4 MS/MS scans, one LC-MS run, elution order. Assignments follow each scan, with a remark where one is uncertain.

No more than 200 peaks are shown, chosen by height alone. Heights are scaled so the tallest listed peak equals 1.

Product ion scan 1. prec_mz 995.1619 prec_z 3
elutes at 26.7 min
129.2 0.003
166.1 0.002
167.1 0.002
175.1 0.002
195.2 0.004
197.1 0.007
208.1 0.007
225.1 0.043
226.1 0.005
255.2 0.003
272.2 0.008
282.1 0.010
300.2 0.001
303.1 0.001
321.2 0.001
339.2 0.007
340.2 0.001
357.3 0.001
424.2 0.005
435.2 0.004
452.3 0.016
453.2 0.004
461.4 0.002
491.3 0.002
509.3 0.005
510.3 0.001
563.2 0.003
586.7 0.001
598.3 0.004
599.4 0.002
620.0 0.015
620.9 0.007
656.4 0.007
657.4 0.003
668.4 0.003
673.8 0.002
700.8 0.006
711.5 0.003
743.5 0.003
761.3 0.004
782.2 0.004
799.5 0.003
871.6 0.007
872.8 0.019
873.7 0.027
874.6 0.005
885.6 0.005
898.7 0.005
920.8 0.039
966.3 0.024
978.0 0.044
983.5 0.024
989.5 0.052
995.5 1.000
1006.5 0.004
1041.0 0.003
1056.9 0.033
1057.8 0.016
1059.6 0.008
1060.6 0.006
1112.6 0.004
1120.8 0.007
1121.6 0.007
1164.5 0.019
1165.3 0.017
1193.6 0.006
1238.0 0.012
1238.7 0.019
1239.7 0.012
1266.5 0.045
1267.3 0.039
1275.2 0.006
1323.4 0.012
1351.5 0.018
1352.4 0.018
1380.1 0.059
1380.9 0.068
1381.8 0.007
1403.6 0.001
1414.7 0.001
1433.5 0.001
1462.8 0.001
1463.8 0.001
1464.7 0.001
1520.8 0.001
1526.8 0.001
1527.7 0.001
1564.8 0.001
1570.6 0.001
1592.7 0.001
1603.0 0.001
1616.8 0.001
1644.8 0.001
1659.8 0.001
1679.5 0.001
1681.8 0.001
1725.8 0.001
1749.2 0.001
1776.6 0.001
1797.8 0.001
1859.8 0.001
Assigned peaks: 175.1 y1 +R, 272.2 y2 +P, 435.2 y3 +Y, 598.3 y4 +Y, 711.5 y5 +I, 885.6 y7 +SS, 1059.6 y9 +SS, 1592.7 y14, 1056.9 y19++, 1120.8 y20++ +K, 1164.5 y21++ +S, 1238.0 y22++ +F, 1266.5 y23++ +G, 1323.4 y24++ +L, 1351.5 y25++ +G, 1380.1 y26++ +G, 920.8 y26+++, 966.3 y27+++ +H, 225.1 b2 +SH, 282.1 b3 +G, 339.2 b4 +G, 452.3 b5 +L, 509.3 b6 +G, 656.4 b7 +F, 743.5 b8 +S, 871.6 b9 +K, 1520.8 b15, 761.3 b15++, 898.7 b18++ +SST, 1006.5 b20++ +Q(deam)S, 700.8 b21+++ +S, 1275.2 b25++, 872.8 y16-H2O++, 491.3 b6-H2O, 1041.0 b21-H2O++, 197.1 a2, 424.2 a5, 989.5 precursor-H2O+++, 453.2 b5 isotope, 510.3 b6 isotope, 599.4 y4 isotope, 657.4 b7 isotope, 1060.6 y9 isotope
Rank 1: SHGGLGFSKPRPVAESSTQ(deam)SSSSIYYPR - 0.50 / SHGGLGFSKPR(cit)PVAESSTQSSSSIYYPR - 0.10
These differ only in where the modification sits.

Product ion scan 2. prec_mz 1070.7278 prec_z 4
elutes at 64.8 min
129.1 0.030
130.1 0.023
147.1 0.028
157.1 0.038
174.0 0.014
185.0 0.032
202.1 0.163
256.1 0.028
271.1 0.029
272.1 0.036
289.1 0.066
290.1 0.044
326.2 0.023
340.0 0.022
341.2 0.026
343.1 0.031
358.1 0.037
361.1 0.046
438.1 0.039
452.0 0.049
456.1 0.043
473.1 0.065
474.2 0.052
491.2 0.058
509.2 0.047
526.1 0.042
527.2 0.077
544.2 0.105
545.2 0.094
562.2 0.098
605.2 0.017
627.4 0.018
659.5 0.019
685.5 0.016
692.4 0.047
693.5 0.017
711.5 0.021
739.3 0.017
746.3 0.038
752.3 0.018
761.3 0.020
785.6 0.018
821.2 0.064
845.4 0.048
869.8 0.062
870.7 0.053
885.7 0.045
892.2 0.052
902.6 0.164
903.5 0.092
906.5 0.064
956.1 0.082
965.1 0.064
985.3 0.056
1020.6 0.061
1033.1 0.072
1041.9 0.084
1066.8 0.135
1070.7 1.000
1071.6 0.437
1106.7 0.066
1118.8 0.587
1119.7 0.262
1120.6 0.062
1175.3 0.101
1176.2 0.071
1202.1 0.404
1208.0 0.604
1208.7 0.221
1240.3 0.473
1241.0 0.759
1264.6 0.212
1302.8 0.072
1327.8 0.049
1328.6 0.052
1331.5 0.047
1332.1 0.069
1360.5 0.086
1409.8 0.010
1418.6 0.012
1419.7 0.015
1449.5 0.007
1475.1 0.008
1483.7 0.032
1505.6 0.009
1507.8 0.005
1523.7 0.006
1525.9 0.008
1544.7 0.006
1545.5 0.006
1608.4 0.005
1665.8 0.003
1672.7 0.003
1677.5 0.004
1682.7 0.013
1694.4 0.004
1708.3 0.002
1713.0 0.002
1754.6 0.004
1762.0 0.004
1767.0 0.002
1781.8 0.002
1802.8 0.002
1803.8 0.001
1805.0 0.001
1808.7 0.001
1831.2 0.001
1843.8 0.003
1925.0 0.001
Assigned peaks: 147.1 y1 +K, 605.2 y5, 692.4 y6 +S, 902.6 y8 +PI, 452.0 y8++, 892.2 y16++, 1020.6 y18++ +EQ, 1118.8 y20++ +PV, 746.3 y20+++, 1175.3 y21++ +I, 869.8 y23+++ +KE, 1483.7 y26++ +ETE, 1331.5 y36+++, 1360.5 y37+++ +S, 202.1 b2 +SN, 289.1 b3 +S, 491.2 b5 +SD, 562.2 b6 +A, 659.5 b7 +P, 845.4 b9 +GE, 129.1 y1-H2O, 1202.1 y32-H2O+++, 185.0 b2-NH3, 271.1 b3-H2O, 272.1 b3-NH3, 358.1 b4-H2O, 473.1 b5-H2O, 544.2 b6-H2O, 1264.6 b24-H3PO4++, 956.1 y17++ or b27-H2O+++, 1208.0 y32+++ or y33-H3PO4+++, 693.5 y6 isotope, 903.5 y8 isotope
Rank 1: SNSSDAPGEES(ph)SSETEKEIPVEQKEGAFSNFPISEETVK - 0.30 / SNSSDAPGEESS(ph)SETEKEIPVEQKEGAFSNFPISEETVK - 0.30 / SNSSDAPGEESSS(ph)ETEKEIPVEQKEGAFSNFPISEETVK - 0.25 / SNSSDAPGEESSSET(ph)EKEIPVEQKEGAFSNFPISEETVK - 0.10
These differ only in where the modification sits.
Species: Mus musculus

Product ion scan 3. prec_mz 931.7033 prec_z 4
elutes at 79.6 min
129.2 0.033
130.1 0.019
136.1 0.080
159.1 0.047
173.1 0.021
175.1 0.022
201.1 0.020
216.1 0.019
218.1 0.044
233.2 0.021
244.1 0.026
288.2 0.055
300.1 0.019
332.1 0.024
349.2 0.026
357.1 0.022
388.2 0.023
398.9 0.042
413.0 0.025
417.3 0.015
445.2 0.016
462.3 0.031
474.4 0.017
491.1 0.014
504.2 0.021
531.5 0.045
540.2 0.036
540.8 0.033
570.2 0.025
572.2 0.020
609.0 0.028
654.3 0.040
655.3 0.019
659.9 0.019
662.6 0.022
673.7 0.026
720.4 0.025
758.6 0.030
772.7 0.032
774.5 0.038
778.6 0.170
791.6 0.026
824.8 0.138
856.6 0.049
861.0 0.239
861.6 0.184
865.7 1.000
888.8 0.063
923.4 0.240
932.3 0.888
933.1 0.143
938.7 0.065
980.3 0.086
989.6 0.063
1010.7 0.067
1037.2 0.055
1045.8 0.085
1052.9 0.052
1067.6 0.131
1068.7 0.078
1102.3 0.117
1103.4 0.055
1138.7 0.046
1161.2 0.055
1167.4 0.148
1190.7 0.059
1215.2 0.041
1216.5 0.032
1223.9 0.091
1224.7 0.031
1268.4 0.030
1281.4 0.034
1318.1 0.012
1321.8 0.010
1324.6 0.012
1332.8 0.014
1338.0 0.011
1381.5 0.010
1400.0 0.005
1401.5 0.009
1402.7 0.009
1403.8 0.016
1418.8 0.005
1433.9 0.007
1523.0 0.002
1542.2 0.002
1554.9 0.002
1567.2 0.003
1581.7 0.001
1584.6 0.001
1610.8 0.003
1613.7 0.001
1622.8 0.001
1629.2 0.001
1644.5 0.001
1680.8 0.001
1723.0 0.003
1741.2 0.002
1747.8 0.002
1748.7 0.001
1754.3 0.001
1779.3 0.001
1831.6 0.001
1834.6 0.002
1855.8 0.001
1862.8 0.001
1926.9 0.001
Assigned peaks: 175.1 y1 +R, 349.2 y3 +SS, 462.3 y4 +I, 1138.7 y12, 989.6 y19++, 1216.5 y23++, 824.8 b14++, 244.1 y2-H2O, 332.1 y3-NH3, 980.3 y19-H2O++, 774.5 b7-NH3, 923.4 y18-H2O++ or y18-NH3++, 1102.3 y21++ or b19-H2O++, 136.1 imm(Y)
Rank 1: MSKFSPIQESRDLEPDYPTYLSSSTSSIGGISSR at M+1 - 0.90
Matched intensity: 17%
Species: Mus musculus

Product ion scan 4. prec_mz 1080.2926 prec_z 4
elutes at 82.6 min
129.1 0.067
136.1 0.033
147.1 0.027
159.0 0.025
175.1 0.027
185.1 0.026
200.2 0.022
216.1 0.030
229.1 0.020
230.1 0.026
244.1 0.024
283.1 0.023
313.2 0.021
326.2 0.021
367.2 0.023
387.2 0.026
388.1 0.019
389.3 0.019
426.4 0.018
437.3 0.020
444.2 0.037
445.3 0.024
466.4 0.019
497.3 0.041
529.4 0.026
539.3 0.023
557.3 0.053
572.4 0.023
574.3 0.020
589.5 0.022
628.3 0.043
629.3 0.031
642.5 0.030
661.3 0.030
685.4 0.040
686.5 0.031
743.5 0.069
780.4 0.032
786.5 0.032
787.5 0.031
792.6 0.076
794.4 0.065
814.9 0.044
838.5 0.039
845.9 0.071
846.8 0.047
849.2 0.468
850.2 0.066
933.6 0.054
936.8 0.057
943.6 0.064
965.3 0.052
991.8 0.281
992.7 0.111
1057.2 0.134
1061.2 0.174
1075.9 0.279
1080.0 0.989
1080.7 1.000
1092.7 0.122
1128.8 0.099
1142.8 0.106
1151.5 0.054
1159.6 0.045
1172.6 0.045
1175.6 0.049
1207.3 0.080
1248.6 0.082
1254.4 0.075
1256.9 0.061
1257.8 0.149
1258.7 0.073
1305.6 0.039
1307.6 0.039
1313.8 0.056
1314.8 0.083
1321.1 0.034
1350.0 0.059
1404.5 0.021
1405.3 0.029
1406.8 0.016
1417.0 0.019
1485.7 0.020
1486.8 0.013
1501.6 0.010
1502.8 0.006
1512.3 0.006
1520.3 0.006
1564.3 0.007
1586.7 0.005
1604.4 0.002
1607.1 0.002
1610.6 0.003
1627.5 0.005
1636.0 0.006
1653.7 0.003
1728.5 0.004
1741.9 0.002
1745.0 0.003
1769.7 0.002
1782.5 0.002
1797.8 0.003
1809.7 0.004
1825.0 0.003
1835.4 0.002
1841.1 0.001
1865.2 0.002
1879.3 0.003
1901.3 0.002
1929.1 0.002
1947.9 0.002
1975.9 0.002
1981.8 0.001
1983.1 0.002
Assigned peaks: 147.1 y1 +K, 794.4 y7, 466.4 y8++ +H, 1485.7 y13, 743.5 y13++, 991.8 y18++, 1057.2 y19++ +M, 1092.7 y20++ +A, 1256.9 y23++ +TEV, 838.5 y23+++, 1313.8 y24++ +L, 1128.8 y31+++, 444.2 b4, 557.3 b5 +L, 685.4 b6 +Q, 786.5 b7 +T, 933.6 b8 +F, 1175.6 b10 +LE, 845.9 b15++, 129.1 y1-H2O, 200.2 y2-H2O, 539.3 b5-H2O, 529.4 a5, 1486.8 y13 isotope
Rank 1: LSDKLQTFLETQSQALTEVAMPGKDVPELSQHMQESTAK at M+2 - 0.95
Matched intensity: 22%
Species: Mus musculus

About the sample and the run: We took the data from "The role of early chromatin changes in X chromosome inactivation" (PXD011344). The origin of the sample is Mus musculus. Recorded for this sample: strain: TX1072 female embryonic stem cell line or derived clone; material: embryonic stem cell nuclear extract; extract: anti-FLAG immunoprecipitation, on-bead digest. Protein digestion was performed with trypsin. MS2 spectra: HCD, acquired on Orbitrap Fusion. Fragment tolerance: 0.5 m/z.